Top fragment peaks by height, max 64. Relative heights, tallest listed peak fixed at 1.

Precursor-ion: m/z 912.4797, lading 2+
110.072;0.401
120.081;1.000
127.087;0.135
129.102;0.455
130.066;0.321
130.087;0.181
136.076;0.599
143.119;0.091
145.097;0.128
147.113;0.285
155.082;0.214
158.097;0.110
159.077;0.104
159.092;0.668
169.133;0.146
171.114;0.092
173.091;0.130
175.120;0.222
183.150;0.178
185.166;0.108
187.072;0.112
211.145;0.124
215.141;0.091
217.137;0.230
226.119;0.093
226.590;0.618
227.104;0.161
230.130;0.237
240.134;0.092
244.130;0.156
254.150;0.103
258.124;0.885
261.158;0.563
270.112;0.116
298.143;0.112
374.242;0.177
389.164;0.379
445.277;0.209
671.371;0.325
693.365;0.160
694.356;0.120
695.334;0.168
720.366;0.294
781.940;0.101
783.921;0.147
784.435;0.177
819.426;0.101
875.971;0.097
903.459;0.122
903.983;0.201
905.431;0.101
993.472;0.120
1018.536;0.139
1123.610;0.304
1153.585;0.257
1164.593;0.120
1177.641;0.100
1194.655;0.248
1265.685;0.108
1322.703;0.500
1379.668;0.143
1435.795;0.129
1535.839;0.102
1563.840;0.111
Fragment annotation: 120.08 = imm F, 129.10 = y1-H2O, 130.09 = y1-NH3, 143.12 = int. LG-CO, 147.11 = y1, 159.09 = imm W, 171.11 = int. LG, 183.15 = int. IP-CO, 211.15 = int. IP, 230.13 = a2, 244.13 = y2-NH3, 258.12 = b2, 261.16 = y2, 374.24 = y3, 389.16 = b3, 445.28 = y4, 693.37 = y6, 783.92 = y15++, 819.43 = y16++, 903.46 = parent-H2O++, 903.98 = parent-NH3++, 905.43 = b9, 1018.54 = b10, 1123.61 = y10, 1177.64 = y11-NH3, 1194.66 = y11, 1265.69 = y12, 1322.70 = y13, 1379.67 = b13, 1435.80 = y14
Best match: WAMLGAAGFIIPEALNK, carrying a sodium ion in place of a proton (+21.982 Da) at an undetermined site
Est. probability: 0.90
Other contenders: none found

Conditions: The analysed material came from Arabidopsis thaliana. Sample conditions: strain: Col-0; genotype: wild type; treatment: 15N metabolic labelling. The protein sample was treated with trypsin for digestion. Precursors were fragmented using HCD; instrument: Orbitrap Exploris 240.